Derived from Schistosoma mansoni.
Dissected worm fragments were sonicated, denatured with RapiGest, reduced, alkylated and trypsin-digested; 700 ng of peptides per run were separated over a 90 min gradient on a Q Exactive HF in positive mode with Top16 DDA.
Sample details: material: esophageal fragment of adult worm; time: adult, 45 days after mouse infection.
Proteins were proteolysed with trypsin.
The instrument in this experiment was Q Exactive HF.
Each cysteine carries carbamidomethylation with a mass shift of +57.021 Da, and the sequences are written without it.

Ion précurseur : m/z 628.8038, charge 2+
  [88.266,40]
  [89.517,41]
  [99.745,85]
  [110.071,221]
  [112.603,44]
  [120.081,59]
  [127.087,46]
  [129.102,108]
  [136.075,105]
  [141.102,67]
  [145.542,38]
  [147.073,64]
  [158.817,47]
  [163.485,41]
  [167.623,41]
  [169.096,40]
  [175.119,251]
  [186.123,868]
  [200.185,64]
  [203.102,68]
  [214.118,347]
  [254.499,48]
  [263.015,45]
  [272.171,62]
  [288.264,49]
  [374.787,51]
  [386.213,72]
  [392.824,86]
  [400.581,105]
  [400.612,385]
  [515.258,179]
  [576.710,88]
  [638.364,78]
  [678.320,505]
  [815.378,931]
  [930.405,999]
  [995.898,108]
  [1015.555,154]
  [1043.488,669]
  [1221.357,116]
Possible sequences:
- NVIDHYENPR	99%
Chemical formula: C54H81N17O18; Precursor error: -1.2 ppm; Share of listed intensity explained: 70%; Cleavages seen: 8 of 9; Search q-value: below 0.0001; Source protein: Putative nitrogen fixation protein nifu (G4VTX8); Residues: 26-35; Measured neutral mass: 1255.593 Da
Ion assignments: 110.071 immonium H; 136.075 immonium Y; 175.119 y(1); 186.123 a(2); 214.118 b(2); 272.171 y(2); 386.213 y(3); 515.258 y(4); 678.320 y(5); 815.378 y(6); 930.405 y(7); 1043.488 y(8)